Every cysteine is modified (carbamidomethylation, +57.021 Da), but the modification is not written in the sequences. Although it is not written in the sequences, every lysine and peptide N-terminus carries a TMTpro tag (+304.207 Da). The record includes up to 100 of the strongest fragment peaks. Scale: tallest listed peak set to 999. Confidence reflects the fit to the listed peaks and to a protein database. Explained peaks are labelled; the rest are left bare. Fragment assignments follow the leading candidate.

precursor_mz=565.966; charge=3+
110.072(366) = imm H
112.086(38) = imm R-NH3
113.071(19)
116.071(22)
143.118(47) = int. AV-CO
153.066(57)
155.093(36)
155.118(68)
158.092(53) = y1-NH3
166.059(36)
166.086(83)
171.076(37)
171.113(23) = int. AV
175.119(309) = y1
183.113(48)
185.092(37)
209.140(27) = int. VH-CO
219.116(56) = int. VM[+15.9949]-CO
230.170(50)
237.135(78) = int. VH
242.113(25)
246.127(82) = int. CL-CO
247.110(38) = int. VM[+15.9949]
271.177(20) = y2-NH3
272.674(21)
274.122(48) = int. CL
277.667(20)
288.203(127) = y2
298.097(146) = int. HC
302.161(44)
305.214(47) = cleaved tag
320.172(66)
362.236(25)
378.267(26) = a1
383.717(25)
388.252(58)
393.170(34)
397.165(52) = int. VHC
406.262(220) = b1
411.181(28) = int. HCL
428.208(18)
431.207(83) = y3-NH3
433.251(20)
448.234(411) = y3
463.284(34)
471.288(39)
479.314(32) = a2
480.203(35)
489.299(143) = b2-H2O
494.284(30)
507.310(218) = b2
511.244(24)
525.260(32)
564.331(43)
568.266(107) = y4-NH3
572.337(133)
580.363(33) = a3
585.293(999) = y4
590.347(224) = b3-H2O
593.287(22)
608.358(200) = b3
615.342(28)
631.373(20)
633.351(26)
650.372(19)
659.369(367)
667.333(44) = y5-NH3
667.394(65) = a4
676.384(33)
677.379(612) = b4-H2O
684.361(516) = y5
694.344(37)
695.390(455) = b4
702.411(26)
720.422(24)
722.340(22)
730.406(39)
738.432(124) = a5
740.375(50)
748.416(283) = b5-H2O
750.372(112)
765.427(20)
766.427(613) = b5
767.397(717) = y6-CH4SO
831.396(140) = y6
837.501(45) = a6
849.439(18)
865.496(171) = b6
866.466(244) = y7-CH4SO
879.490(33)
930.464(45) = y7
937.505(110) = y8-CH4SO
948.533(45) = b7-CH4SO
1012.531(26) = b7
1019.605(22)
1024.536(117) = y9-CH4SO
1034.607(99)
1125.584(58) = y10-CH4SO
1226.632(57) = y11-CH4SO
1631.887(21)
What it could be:
1. TTTSAVM[+15.9949]VHCLR 0.99
Chemical formula: C64[13C]7H123N19[15N]2O22S2
Backbone bonds with an ion: 11 of 11
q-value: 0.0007
Taxon: Homo sapiens
Residues whose order the peaks leave open: none

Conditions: Species of origin: Homo sapiens. Sample details: strain: HepaRG. The proteins were cleaved with trypsin.